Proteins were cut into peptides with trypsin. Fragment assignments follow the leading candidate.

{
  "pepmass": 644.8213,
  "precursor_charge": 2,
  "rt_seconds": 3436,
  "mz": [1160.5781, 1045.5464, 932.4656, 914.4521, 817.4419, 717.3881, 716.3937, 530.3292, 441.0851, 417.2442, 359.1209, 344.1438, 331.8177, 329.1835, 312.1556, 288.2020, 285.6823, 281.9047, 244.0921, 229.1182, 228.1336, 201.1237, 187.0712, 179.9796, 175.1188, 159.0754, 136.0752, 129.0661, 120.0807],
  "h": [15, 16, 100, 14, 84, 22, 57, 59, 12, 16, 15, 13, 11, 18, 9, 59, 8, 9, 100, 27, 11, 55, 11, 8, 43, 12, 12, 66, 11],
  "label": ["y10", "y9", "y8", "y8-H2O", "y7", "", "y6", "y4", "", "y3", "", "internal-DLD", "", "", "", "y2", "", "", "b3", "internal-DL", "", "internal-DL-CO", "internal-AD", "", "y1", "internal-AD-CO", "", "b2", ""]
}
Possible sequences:
1. GADLDTADIEIR (99%)
Modifications: none
Precursor mass error: -2.0 ppm
Bonds covered: 9 of 11
Residues whose order the peaks leave open: G1-A2, A7-D8